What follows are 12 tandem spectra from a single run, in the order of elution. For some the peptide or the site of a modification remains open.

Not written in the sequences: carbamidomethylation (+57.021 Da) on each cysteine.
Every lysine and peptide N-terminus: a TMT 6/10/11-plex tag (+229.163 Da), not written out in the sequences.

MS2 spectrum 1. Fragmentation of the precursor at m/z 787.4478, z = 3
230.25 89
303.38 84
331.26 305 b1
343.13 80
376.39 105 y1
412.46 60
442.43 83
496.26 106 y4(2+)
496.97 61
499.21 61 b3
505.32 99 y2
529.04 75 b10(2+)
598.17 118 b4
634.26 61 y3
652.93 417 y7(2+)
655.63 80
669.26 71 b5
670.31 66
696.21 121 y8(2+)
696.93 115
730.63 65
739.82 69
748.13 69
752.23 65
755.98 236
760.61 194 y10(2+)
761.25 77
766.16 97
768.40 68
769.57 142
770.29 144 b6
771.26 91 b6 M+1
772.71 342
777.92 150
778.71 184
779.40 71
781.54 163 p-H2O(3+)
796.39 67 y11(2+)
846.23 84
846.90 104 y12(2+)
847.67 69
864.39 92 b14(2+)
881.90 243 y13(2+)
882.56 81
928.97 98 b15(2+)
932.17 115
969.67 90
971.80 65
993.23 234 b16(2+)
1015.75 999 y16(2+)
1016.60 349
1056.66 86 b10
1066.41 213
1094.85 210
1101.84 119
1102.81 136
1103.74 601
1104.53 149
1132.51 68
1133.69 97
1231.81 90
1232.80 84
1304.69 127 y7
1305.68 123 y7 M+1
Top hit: TPAVATAGASPSQ(+0.98)KEEK, 95%
Molecular formula: C94[13C]12H177N22[15N]3O34
Calculated monoisotopic mass: 2359.3203 Da
Explained intensity: 46%

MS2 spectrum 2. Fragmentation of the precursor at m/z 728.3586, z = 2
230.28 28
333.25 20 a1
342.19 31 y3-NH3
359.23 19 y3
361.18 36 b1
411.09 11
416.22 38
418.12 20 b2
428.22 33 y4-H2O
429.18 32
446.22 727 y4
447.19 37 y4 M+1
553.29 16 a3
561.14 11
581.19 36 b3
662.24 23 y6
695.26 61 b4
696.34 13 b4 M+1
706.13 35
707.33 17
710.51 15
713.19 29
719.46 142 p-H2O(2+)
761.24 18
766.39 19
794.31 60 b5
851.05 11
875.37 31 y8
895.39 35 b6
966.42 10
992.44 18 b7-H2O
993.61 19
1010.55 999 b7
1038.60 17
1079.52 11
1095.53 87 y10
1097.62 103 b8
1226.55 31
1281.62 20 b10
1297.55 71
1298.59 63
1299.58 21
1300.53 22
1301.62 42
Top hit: MGYNVTDSPSR, 99%
Molecular formula: C58[13C]4H99N16[15N]O21S
Calculated monoisotopic mass: 1454.7027 Da
Explained intensity: 82%

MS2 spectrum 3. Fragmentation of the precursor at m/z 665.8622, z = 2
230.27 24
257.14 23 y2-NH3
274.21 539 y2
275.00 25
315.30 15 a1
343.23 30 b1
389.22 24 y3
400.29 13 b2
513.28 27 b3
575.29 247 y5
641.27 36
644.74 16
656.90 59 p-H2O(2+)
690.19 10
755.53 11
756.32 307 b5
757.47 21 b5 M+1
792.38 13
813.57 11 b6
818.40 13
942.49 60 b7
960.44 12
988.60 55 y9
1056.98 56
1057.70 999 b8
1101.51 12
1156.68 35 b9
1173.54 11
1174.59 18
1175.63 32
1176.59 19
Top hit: LGLQN(+0.98)GEDVR, 99%
Molecular formula: C53[13C]4H96N15[15N]O20
Calculated monoisotopic mass: 1329.7091 Da
Explained intensity: 89%

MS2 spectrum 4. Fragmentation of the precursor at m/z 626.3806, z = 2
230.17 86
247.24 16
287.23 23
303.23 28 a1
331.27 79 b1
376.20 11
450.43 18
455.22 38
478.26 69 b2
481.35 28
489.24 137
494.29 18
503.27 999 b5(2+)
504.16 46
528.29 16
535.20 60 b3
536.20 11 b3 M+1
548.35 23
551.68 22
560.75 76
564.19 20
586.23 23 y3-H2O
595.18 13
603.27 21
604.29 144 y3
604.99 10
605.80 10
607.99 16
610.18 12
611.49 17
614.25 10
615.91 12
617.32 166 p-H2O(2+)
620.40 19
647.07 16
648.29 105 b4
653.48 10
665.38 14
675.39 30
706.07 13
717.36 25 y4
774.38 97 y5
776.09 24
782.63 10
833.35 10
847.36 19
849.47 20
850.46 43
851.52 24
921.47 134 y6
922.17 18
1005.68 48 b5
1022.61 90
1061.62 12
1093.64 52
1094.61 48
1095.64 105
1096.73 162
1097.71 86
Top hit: TFGLKPM, 99%
Molecular formula: C53[13C]8H100N10[15N]2O13S
Calculated monoisotopic mass: 1250.7463 Da
Explained intensity: 57%

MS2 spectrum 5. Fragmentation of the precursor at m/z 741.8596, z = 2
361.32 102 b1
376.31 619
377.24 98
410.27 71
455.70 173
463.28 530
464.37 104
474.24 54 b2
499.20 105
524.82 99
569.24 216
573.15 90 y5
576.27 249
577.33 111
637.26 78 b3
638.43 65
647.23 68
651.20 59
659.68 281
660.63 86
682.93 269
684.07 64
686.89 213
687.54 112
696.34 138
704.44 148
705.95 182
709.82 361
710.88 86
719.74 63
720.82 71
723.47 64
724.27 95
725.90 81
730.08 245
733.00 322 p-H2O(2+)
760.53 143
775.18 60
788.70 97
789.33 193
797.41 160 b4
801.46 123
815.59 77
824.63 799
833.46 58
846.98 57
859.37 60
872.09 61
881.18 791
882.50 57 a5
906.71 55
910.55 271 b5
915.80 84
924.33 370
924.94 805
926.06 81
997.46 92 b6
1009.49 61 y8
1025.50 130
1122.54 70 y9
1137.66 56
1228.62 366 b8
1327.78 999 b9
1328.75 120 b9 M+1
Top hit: MLYCISCAVH, 99%
Molecular formula: C61[13C]4H104N15[15N]O17S3
Calculated monoisotopic mass: 1481.7032 Da
Explained intensity: 24%

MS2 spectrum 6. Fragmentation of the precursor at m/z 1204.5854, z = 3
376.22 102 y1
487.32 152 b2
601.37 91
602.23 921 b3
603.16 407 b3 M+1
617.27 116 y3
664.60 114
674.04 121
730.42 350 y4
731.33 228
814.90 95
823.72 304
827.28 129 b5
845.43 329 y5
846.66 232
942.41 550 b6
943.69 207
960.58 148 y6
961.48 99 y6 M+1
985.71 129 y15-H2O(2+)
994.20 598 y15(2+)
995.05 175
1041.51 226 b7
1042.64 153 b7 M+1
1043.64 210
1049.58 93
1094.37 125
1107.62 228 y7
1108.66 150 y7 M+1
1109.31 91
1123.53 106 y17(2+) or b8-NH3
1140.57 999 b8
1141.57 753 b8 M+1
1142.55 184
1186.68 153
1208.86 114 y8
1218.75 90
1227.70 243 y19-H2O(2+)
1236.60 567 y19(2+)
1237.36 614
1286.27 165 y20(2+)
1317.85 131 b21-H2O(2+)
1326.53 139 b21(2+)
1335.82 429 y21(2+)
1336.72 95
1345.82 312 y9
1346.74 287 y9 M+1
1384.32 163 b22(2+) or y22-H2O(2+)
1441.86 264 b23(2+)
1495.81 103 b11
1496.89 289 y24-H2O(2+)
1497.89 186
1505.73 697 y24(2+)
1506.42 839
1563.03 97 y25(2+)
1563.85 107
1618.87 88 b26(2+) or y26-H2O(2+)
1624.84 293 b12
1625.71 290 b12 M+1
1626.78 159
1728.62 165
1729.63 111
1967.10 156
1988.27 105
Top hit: QEDPQDVVPEEEPEDN(+0.98)SVHTFDDLQLK, 65%

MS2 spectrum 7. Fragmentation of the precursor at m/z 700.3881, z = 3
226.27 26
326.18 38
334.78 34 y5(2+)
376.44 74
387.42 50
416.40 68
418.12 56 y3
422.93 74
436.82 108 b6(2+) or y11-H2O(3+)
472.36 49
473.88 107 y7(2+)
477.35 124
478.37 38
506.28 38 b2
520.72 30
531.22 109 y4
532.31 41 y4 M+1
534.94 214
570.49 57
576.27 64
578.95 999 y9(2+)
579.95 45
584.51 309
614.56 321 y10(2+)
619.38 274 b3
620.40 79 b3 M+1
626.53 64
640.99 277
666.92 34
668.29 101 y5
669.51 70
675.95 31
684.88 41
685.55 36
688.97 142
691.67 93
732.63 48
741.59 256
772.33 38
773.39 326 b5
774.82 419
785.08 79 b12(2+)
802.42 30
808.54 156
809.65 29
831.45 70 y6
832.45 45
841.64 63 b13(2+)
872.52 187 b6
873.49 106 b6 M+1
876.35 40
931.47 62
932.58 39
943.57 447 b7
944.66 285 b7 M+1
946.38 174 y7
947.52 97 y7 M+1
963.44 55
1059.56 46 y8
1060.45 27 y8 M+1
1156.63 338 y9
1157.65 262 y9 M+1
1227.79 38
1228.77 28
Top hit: IYLPGVAPIDYHLNER, 99%
Molecular formula: C95[13C]4H152N23[15N]O26
Calculated monoisotopic mass: 2098.1414 Da
Explained intensity: 59%

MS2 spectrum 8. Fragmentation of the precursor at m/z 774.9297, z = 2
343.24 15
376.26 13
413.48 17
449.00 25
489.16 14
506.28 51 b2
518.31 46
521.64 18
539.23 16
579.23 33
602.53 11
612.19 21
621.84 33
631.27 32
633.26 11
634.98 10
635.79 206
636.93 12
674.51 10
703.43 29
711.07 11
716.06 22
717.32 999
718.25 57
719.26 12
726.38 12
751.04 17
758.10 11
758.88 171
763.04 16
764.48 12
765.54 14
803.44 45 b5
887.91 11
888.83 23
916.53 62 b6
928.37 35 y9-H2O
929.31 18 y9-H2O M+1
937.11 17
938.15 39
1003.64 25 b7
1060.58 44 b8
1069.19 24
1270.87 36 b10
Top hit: LYPAELSGPLYP, 90%
Molecular formula: C72[13C]4H114N13[15N]O20
Calculated monoisotopic mass: 1547.8438 Da
Explained intensity: 13%

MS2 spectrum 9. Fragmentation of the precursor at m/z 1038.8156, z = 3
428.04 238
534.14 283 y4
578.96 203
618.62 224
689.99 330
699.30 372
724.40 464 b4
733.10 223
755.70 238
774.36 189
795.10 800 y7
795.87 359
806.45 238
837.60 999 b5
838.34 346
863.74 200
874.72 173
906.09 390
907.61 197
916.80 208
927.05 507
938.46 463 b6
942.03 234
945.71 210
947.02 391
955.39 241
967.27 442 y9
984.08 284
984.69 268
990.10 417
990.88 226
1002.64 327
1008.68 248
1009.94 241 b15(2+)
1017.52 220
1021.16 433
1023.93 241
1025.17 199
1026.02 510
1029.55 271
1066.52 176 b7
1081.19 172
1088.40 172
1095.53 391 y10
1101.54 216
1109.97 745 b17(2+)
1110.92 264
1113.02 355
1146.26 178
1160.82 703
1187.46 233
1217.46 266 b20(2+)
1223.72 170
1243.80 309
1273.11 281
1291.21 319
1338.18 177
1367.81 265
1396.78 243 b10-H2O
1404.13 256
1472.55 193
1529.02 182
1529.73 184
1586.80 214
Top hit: FLYAITQCTSIDNDFQATGGFEQEE selected as M+1, 85%
Molecular formula: C134[13C]4H202N31[15N]O48S
Calculated monoisotopic mass: 3112.4175 Da
Explained intensity: 28%

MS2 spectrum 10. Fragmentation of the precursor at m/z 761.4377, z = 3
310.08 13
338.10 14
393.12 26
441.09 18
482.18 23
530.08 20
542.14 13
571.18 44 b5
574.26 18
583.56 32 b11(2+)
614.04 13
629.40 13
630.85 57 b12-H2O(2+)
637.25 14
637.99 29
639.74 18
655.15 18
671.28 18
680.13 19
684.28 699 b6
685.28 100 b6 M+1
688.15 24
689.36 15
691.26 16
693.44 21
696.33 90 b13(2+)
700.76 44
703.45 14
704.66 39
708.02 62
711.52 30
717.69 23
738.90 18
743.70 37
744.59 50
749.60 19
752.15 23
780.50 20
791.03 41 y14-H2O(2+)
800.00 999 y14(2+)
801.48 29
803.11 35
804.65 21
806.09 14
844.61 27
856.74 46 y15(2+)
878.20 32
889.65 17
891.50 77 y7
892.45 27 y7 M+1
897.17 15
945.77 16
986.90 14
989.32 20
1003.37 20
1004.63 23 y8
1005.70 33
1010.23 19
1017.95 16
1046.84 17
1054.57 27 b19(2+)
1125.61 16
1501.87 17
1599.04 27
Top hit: GAGGVIPPN(+0.98)ATLIFDVELLR, 80%

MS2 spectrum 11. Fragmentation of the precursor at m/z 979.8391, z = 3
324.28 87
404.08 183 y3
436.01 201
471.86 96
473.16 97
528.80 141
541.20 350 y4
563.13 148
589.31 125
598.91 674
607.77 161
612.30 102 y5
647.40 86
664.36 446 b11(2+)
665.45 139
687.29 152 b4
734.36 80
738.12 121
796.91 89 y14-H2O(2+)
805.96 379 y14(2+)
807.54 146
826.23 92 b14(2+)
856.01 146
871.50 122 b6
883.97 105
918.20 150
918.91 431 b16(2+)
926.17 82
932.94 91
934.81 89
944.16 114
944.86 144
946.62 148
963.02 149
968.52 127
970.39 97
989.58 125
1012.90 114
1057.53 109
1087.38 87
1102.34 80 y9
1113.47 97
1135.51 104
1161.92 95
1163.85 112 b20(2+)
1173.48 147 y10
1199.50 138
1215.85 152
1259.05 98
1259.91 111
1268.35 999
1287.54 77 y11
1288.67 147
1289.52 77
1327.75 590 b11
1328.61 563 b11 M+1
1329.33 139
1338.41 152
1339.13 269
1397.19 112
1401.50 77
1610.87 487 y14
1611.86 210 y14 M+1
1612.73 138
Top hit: TVQELAANSAIPIINALDDFAHPCQ, 90%
Molecular formula: C126[13C]4H206N33[15N]O41S
Calculated monoisotopic mass: 2936.4905 Da
Explained intensity: 39%

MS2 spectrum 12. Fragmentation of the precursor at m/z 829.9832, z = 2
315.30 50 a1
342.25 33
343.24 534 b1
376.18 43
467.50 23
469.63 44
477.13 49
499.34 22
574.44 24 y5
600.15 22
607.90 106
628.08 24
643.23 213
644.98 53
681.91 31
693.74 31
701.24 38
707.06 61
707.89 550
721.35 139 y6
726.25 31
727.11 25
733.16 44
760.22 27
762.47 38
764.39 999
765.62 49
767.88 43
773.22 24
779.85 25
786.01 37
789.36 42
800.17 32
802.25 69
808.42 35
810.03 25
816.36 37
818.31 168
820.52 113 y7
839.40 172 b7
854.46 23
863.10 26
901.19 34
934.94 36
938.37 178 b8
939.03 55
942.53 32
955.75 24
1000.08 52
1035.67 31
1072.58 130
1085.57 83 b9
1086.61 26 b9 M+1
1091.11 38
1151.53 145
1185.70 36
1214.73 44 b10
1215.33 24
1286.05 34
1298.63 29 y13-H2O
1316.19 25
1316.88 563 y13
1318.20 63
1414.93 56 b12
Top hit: IPGGATLVFEAELL, 99%
Molecular formula: C75[13C]4H128N15[15N]O22
Calculated monoisotopic mass: 1657.9494 Da
Explained intensity: 34%

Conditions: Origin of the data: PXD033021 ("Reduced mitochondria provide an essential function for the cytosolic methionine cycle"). Sample from Paratrimastix pyriformis. Experimental condition: material: cells; tmt channels: differential centrifugation subcellular fractions (LOPIT). Protein digestion was performed with trypsin. For these measurements the instrument was Orbitrap Fusion and fragmentation was done by CID. Fragment masses are of low resolution, good to about 0.5 m/z.